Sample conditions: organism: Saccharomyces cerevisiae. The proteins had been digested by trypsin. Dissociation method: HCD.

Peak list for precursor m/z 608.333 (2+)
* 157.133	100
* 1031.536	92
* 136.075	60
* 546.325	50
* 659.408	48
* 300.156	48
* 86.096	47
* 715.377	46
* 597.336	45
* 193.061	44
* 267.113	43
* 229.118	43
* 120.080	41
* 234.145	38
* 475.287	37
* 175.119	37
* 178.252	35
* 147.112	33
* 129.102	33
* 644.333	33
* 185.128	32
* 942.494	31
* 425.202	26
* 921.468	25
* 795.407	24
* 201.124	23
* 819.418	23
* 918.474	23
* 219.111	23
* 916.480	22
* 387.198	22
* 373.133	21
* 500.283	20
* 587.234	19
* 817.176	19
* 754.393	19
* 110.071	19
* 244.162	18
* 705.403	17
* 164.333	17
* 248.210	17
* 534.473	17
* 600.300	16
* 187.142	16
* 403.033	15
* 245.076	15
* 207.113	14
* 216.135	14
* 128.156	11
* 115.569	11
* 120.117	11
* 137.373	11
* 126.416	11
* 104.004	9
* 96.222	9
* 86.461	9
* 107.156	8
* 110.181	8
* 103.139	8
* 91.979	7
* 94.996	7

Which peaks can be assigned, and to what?
- 147.112: y1 +K
- 234.145: y2 +S
- 475.287: y5 +AAV
- 546.325: y6 +A
- 659.408: y7 +I
- 1031.536: y10 +DEQ
- 185.128: b2 +AI
- 300.156: b3 +D
- 129.102: y1-H2O
- 216.135: y2-H2O
- 157.133: a2
- 373.133: internal-DEQ
- 86.096: Imm-L/I

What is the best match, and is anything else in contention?
1. AIDEQIAAAVSK, confident

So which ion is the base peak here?
m/z 157.133, ion a2, the first 2 residues (AI), charge 1+, minus CO.